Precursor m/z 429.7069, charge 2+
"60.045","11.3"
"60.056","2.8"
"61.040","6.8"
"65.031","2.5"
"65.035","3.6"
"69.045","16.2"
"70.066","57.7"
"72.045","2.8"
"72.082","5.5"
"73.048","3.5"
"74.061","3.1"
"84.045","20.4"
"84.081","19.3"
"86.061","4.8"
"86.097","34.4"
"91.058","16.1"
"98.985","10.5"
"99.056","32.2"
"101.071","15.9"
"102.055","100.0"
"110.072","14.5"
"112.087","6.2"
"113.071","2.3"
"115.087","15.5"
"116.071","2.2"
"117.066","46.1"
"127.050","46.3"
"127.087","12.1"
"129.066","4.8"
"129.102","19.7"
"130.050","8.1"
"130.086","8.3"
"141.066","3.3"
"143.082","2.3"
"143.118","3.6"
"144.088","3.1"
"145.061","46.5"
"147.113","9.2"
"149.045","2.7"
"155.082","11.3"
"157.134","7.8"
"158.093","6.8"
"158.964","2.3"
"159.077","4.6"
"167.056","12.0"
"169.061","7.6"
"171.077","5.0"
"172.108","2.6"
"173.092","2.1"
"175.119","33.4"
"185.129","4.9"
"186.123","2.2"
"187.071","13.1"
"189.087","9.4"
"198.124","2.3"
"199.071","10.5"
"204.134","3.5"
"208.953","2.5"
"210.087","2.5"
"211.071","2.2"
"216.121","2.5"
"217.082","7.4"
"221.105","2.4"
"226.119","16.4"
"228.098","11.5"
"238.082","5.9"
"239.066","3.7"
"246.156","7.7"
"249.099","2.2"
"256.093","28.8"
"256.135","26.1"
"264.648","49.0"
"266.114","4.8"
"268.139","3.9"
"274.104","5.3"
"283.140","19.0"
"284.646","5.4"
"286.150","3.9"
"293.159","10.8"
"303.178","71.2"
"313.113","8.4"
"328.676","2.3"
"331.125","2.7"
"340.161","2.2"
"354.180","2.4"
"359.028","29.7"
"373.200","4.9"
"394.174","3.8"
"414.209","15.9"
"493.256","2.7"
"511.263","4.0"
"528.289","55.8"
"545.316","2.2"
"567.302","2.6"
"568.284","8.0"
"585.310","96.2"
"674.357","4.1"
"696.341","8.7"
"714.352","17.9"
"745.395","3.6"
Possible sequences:
* GSEGPQGAR (99%)
PTMs: none; Elemental formula: C33H55N13O14; Theoretical neutral mass: 857.3991 Da; Error: +0.1 ppm; Matched intensity: 70%; Bond coverage: 7 of 8; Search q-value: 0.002; Precursor neutral mass: 857.399 Da
Peaks accounted for: 102.055 imm(E), 585.310 y6, 303.178 y3, 70.066 imm(P), 528.289 y5, 264.648 y5²⁺, 145.061 b2, 127.050 b2-H2O, 117.066 a2, 175.119 y1, 256.093 b3-H2O, 256.135 y5-NH3²⁺, 84.045 imm(E-H2O), 283.140 int GPQ, 714.352 y7, 226.119 int PQ, 101.071 imm(Q), 414.209 y4-NH3, 187.071 int EG, 127.087 int GP-CO, 60.045 imm(S), 155.082 int GP, 293.159 y6²⁺, 199.071 int SE-H2O, 189.087 int SE-CO, 696.341 y7-H2O, 313.113 b4-H2O, 568.284 y6-NH3, 246.156 y2, 169.061 int EG-H2O, 217.082 int SE, 158.093 y1-NH3, 112.087 imm(R-NH3), 284.646 y6-NH3²⁺, 274.104 b3, 129.066 int GA, 159.077 int EG-CO, 511.263 y5-NH3, 286.150 y3-NH3, 331.125 b4, 216.121 y4²⁺, 354.180 int PQGA, 198.124 int PQ-CO, 340.161 int GPQG

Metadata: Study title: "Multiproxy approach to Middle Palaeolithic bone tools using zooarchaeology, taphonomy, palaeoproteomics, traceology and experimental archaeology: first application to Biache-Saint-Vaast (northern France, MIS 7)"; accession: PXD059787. Enzymatic digestion was performed using trypsin. Acquired with HCD fragmentation.